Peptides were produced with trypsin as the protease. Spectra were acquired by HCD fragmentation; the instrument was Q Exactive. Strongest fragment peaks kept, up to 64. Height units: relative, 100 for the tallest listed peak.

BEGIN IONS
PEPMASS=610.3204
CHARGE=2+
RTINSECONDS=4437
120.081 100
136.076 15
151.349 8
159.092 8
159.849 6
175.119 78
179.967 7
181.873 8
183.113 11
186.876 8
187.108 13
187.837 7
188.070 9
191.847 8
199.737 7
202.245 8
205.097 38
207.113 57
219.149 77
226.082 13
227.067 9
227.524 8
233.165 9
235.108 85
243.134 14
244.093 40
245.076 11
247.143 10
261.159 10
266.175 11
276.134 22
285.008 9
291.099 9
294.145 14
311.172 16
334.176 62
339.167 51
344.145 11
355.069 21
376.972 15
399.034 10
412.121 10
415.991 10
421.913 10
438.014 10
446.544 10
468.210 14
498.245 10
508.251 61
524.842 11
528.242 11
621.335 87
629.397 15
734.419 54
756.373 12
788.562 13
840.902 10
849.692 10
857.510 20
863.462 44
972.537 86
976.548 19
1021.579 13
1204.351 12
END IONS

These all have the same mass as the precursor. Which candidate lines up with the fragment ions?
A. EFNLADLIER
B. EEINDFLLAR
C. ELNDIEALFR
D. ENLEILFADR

Best fit: D
Matched b and y fragment ions: 1 for A, 2 for B, 3 for C and 8 for D.

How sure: 0.99
Fragment annotation: {"175.119": "y1", "508.251": "y4", "621.335": "y5", "311.172": "y5 2+", "734.419": "y6", "863.462": "y7", "976.548": "y8", "244.093": "b2", "226.082": "b2-H2O", "227.067": "b2-NH3", "339.167": "b3-H2O", "468.210": "b4-H2O", "120.081": "immonium F"}